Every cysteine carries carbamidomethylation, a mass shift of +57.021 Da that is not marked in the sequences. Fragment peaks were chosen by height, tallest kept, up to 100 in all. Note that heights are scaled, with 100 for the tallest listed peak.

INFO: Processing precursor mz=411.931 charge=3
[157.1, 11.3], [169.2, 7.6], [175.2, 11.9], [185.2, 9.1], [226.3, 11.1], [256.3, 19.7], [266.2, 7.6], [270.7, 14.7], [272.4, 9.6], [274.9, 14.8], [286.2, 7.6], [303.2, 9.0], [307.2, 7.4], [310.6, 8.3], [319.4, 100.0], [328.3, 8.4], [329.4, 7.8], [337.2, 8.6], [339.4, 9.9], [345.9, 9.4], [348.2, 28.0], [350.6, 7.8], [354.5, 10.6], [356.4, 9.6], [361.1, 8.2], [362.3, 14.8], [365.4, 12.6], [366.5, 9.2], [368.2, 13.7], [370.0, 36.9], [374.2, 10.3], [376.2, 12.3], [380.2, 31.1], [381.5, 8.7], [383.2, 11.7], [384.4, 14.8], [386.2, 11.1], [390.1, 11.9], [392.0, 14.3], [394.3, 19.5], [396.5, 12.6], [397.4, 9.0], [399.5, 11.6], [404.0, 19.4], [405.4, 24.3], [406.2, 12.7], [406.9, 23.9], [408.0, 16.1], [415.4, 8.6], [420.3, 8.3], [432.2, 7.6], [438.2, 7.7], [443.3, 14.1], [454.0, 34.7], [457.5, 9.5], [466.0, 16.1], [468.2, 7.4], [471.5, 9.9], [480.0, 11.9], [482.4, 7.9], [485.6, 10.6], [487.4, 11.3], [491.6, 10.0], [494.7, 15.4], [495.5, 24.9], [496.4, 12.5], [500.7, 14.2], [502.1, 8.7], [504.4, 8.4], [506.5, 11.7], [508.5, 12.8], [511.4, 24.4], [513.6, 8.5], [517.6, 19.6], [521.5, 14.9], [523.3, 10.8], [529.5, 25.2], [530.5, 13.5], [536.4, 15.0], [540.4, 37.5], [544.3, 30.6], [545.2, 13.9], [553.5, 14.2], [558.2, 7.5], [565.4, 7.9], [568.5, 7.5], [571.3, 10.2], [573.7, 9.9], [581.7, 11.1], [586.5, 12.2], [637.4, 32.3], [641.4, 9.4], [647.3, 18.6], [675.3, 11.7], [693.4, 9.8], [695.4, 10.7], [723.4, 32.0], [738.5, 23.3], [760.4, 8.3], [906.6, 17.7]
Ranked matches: {"KAKPAPPRVAAK": "99%"}
Mods: none; Monoisotopic mass: 1232.7717 Da; Intensity explained: 15%; From protein: Heterochromatin protein 1-binding protein 3 (HP1BP3, A0ABM5EK29); Measured neutral mass: 1232.771 Da
Marked peaks: {"b3": 328.3, "b7(2+) or y10(3+)": 345.9, "y7(2+)": 370.0, "y8(2+)": 405.4, "y9(2+)": 454.0, "y5": 544.3, "y5 iso1": 545.2, "y11(2+)": 553.5, "y6": 641.4, "y7": 738.5, "y9": 906.6}

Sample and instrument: The sample was sourced from Pogona vitticeps. The proteins underwent trypsin digestion. The mass spectrometer was Orbitrap Fusion Lumos. Low-resolution MS/MS; allow 0.5 m/z on fragment masses.